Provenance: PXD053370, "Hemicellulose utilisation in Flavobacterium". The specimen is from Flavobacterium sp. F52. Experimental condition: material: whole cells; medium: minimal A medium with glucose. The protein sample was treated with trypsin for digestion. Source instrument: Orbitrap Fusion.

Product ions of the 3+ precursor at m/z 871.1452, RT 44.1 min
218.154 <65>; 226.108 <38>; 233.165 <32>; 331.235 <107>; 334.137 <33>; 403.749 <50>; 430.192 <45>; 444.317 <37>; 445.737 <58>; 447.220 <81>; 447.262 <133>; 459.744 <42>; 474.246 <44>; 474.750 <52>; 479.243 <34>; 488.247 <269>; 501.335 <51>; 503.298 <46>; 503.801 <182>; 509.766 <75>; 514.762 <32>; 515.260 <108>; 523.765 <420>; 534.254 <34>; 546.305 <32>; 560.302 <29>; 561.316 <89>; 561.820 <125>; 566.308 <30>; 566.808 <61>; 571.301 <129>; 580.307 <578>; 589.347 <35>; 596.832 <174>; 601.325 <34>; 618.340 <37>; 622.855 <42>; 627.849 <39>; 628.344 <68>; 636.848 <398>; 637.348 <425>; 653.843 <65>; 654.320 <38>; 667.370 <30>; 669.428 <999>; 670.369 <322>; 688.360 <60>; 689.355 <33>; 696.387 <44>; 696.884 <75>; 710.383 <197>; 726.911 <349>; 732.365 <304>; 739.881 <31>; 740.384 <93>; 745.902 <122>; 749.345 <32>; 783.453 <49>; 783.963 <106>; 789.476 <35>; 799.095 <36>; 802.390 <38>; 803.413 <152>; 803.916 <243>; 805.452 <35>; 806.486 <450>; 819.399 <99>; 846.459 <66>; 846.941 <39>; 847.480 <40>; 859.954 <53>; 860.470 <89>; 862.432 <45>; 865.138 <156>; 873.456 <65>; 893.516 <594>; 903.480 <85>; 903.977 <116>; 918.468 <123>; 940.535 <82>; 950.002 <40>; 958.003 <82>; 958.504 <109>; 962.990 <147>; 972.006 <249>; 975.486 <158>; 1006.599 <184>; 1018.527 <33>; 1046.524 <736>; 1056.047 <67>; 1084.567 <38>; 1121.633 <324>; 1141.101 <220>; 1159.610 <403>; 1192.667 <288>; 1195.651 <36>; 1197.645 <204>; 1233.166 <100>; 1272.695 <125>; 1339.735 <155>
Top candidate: FRQ[+0.9840]IADSVGAILFADISHPAGLIAK
Posterior probability: 0.95
Modified residues: deamidation on Q3
Molecular formula: C120H191N31O34
Calculated mass: 2610.4170 Da
Cleavages seen: 19 of 24
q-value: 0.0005
Measured neutral mass: 2610.414 Da
Residues the ladder does not order: F1-I4, A5-D6, P19-A20
Fragment matches: 331.235 (y3) | 444.317 (y4) | 501.335 (y5) | 669.428 (y7) | 806.486 (y8) | 403.749 (y8^2) | 893.516 (y9) | 447.262 (y9^2) | 1006.599 (y10) | 503.801 (y10^2) | 1121.633 (y11) | 561.316 (y11^2) | 1192.667 (y12) | 596.832 (y12^2) | 1339.735 (y13) | 670.369 (y13^2) | 726.911 (y14^2) | 783.453 (y15^2) | 847.480 (y17^2) | 940.535 (y19^2) | 546.305 (b4) | 732.365 (b6) | 819.399 (b7) | 918.468 (b8) | 975.486 (b9) | 488.247 (b9^2) | 1046.524 (b10) | 523.765 (b10^2) | 1159.610 (b11) | 580.307 (b11^2) | 1272.695 (b12) | 636.848 (b12^2) | 710.383 (b13^2) | 745.902 (b14^2) | 803.413 (b15^2) | 859.954 (b16^2) | 903.480 (b17^2) | 972.006 (b18^2) | 1056.047 (b20^2) | 1084.567 (b21^2) | 1141.101 (b22^2) | 1197.645 (b23^2) | 1233.166 (b24^2) | 479.243 (b9-H2O^2) | 514.762 (b10-H2O^2) | 515.260 (b10-NH3^2) | 571.301 (b11-H2O^2) | 627.849 (b12-H2O^2) | 628.344 (b12-NH3^2) | 962.990 (b18-H2O^2) | 1018.527 (a10) | 865.138 (parent-H2O^3) | 334.137 (internal FAD) | 447.220 (internal LFAD) | 561.820 (y11^2 13C) | 637.348 (b12^2 13C) | 803.916 (b15^2 13C) | 903.977 (b17^2 13C)